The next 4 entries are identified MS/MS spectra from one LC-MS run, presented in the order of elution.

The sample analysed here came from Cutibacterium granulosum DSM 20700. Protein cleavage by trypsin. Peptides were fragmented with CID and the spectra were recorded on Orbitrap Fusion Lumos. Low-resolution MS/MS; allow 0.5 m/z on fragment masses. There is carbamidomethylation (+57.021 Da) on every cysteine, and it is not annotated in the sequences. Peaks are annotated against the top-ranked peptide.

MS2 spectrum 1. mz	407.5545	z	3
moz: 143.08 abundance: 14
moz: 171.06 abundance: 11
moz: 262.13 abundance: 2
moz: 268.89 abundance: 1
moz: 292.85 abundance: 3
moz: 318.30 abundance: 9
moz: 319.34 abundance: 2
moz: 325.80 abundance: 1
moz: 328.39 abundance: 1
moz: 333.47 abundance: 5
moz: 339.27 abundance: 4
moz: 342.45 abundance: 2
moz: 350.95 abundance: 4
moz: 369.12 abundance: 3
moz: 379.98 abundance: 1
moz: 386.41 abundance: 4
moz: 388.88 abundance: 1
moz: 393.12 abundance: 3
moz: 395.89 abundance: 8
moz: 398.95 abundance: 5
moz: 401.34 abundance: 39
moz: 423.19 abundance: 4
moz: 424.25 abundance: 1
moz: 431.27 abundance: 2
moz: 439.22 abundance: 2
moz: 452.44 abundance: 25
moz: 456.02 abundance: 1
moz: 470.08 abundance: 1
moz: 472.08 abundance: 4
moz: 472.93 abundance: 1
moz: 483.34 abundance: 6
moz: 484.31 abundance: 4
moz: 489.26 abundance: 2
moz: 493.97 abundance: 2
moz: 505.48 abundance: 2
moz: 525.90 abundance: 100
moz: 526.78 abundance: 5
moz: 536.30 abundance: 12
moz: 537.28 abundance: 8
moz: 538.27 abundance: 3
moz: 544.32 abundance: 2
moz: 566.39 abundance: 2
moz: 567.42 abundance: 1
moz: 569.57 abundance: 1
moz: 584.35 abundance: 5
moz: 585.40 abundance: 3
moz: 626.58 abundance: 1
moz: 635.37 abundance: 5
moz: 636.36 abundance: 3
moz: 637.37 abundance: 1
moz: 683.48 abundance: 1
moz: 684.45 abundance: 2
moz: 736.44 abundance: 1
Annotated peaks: a2 = 143.08; b2 = 171.06; b3 = 318.30; y5++ = 339.27; y6++ = 395.89; prec-H2O+++ = 401.34; y7++ = 452.44; y8++ = 525.90
Sequences that fit:
- GLM[+15.9949]LITHYTR (prob. 99%)
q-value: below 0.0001

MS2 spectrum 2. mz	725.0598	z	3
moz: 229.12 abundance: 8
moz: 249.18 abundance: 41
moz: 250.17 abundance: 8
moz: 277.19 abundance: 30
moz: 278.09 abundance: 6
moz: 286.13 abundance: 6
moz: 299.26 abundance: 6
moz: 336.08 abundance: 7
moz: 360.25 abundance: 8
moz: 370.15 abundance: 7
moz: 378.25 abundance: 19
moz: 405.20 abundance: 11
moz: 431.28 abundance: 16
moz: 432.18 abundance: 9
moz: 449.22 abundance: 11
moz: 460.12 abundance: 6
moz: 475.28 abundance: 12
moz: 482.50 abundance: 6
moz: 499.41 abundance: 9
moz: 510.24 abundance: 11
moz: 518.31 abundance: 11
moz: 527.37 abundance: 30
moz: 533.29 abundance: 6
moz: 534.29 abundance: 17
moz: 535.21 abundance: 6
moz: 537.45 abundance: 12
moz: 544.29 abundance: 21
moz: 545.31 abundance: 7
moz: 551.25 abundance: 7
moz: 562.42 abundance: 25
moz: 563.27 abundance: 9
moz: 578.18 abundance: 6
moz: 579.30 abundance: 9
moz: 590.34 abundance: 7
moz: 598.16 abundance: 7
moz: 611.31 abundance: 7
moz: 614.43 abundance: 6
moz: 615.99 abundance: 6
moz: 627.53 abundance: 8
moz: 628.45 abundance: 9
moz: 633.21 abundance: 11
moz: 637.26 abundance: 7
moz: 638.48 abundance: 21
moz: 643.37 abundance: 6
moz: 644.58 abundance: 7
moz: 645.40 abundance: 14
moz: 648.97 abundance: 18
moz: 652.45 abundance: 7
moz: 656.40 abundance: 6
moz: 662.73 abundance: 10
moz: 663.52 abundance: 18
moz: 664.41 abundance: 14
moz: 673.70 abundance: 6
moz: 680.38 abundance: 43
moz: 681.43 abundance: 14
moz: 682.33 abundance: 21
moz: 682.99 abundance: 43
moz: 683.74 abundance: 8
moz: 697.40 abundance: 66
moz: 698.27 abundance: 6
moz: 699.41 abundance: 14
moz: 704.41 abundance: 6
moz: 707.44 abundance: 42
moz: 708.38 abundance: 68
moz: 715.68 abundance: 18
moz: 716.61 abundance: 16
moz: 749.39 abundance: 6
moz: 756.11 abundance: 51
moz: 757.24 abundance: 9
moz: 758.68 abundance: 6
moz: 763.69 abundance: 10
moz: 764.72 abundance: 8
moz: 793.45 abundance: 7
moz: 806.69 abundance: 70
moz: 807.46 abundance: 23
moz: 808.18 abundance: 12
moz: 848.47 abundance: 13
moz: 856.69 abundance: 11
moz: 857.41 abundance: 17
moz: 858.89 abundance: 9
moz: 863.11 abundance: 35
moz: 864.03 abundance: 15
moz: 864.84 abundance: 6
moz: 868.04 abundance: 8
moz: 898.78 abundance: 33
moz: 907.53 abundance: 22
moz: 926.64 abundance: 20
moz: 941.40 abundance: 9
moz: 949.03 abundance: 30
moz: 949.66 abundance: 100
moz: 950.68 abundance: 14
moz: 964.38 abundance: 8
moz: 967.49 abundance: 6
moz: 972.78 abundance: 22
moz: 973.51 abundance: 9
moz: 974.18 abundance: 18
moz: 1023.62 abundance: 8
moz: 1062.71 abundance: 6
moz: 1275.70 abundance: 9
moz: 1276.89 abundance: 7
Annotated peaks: y2-NH3 = 229.12; a2 = 249.18; b2 = 277.19; b3-H2O = 360.25; b3 = 378.25; b4-H2O = 431.28; b4 = 449.22; y5 = 537.45; b5-H2O = 544.29; b5-H2O isotope = 545.31; b5 = 562.42; b5 isotope = 563.27; y18+++ = 633.21; b6-H2O or y12-NH3++ = 645.40; b6 = 663.52; y13++ = 682.33; y14++ = 756.11; y15++ = 806.69; y16++ = 863.11; y17++ = 898.78; y18++ = 949.03; b18++ or b9-NH3 = 964.38; b10-H2O = 1062.71
Sequences that fit:
- YITALTFGNVHGAYKPGHVK (prob. 90%)
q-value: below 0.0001

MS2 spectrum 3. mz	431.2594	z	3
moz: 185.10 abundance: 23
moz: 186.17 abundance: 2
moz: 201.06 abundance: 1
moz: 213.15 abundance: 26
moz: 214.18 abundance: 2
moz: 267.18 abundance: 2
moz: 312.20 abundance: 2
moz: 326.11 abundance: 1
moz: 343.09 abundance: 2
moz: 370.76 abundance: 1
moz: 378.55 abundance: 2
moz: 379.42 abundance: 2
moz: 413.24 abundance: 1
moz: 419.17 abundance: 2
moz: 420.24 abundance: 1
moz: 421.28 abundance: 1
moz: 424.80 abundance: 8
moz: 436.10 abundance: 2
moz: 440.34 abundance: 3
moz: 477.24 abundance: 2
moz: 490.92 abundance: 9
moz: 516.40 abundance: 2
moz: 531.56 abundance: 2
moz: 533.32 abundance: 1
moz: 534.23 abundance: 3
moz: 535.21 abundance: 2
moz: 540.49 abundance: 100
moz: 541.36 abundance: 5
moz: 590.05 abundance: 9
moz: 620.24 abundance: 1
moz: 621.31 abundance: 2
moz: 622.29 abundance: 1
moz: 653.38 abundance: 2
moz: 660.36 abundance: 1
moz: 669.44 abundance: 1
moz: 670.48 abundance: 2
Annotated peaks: a2 = 185.10; b2 = 213.15; y8++ = 440.34; y9++ = 490.92; y5 = 516.40; y10++ = 540.49; y11++ = 590.05
Sequences that fit:
- LVVTFTDAGLKK (prob. 90%)
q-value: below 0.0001

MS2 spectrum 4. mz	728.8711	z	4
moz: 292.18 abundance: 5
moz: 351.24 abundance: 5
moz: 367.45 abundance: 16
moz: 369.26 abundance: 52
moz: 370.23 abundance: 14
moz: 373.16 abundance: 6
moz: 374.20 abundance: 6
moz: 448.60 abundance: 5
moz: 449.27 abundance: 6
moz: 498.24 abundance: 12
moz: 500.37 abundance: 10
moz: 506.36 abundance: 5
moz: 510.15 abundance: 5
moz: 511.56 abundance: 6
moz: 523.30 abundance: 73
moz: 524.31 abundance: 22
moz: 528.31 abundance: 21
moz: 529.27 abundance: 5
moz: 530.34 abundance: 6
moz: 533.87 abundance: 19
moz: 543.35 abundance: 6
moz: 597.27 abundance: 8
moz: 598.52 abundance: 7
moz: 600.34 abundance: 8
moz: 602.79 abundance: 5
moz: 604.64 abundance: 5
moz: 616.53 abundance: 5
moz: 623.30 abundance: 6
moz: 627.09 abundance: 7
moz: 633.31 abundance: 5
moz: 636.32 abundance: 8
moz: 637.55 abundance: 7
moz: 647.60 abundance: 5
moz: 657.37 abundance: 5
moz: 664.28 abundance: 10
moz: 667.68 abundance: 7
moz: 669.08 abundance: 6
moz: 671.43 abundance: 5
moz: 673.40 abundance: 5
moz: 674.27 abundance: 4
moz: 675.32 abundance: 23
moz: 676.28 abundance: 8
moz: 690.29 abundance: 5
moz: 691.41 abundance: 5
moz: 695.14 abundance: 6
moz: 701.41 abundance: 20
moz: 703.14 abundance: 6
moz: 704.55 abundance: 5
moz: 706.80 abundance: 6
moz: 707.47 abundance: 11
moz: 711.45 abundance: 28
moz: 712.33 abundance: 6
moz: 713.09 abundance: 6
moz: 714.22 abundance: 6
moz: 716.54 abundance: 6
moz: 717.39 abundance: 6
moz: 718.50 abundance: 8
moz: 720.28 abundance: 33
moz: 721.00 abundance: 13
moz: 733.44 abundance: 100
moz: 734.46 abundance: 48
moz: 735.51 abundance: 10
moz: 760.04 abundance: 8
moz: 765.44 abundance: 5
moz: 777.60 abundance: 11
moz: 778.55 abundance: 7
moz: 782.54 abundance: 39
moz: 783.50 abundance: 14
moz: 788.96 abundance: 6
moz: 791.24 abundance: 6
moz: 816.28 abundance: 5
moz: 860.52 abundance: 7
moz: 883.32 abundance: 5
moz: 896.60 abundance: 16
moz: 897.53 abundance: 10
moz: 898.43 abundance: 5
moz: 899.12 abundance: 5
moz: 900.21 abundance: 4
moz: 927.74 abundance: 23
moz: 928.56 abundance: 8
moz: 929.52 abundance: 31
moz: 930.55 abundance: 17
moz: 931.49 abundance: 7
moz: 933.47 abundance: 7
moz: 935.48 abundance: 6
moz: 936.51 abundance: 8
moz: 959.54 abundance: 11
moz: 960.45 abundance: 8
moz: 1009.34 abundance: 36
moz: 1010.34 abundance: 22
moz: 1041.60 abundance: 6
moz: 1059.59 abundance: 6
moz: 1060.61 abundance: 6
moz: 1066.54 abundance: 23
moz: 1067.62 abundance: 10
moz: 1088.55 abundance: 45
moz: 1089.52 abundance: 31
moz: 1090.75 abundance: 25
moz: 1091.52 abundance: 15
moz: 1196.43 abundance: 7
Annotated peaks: y6++ = 367.45; b4-H2O = 500.37; y4 = 523.30; y4 isotope = 524.31; y5 = 636.32; b6 = 690.29; y13-H2O++ = 721.00; y6 = 733.44; y6 isotope = 734.46; b13++ = 777.60; y7 = 896.60; y7 isotope = 897.53; b17++ = 927.74; b18++ = 1009.34; y8 = 1059.59
Sequences that fit:
- DRFVTALKEEHQVGSGVYYPIPNHR (prob. 90%)
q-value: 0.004